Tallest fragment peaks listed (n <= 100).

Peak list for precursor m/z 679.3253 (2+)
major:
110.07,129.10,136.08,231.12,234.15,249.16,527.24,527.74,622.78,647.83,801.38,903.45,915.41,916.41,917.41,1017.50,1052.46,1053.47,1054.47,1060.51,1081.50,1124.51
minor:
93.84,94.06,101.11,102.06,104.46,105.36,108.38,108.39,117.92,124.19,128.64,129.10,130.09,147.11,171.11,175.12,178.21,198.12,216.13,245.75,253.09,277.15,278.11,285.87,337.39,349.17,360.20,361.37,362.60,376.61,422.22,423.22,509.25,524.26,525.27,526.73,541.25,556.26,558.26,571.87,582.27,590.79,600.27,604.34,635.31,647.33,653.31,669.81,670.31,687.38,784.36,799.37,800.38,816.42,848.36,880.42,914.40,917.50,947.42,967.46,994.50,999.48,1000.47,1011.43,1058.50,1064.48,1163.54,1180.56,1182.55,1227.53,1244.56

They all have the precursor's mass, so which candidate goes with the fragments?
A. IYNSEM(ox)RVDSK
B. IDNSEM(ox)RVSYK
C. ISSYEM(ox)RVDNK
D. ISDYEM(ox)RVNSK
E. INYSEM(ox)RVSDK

Selected: A, IYNSEM(ox)RVDSK.

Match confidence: 99%
Ions assigned: 101.11: imm(K) | 102.06: imm(E) | 129.10: y1-H2O | 130.09: y1-NH3 | 136.08: imm(Y) | 147.11: y1 | 216.13: y2-H2O | 234.15: y2 | 249.16: a2 | 277.15: b2 | 349.17: y3 | 509.25: y9-CH4SO++ | 541.25: y9++ | 590.79: y10-CH4SO++ | 604.34: y5 | 622.78: y10++ | 647.33: precursor-CH4SO++ | 670.31: precursor-H2O++ | 687.38: y6-CH4SO | 816.42: y7-CH4SO | 880.42: y7 | 903.45: y8-CH4SO | 967.46: y8 | 1017.50: y9-CH4SO | 1060.51: b9-CH4SO | 1081.50: y9 | 1124.51: b9 | 1180.56: y10-CH4SO | 1227.53: y10-NH3 | 1244.56: y10